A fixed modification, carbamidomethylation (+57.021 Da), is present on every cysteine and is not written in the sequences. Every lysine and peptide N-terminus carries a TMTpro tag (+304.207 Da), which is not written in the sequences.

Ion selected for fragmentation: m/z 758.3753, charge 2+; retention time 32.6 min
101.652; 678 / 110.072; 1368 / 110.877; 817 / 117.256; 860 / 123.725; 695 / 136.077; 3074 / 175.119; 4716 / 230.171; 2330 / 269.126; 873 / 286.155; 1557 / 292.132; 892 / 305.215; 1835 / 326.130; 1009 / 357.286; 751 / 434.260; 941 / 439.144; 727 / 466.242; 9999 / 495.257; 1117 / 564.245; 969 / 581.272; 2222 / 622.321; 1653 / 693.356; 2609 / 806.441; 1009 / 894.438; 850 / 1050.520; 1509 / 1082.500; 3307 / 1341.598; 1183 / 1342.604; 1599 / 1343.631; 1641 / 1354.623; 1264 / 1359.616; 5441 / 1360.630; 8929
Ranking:
#1 EGMALEDYQR: 99%
Error: +0.0 ppm
Bonds covered: 7 of 9
Taxon: Mus musculus
Order not shown by the fragments: G2-M3, Y8-Q9
Ions assigned:
| m/z | ion |
|---|---|
| 136.077 | immonium Y |
| 175.119 | y1 |
| 286.155 | y2-NH3 |
| 292.132 | internal YQ |
| 305.215 | intact tag |
| 434.260 | b1 |
| 466.242 | y3 |
| 564.245 | y4-NH3 |
| 581.272 | y4 |
| 622.321 | b3 |
| 693.356 | b4 |
| 806.441 | b5 |
| 894.438 | y7 |
| 1050.520 | b7 |
| 1082.500 | y9 |

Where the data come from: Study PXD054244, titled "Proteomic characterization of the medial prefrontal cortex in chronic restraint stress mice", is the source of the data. Sampled organism(s): Mus musculus. Sample details: material: medial prefrontal cortex. Protease for the digest: trypsin. MS/MS acquired on Orbitrap Fusion Lumos.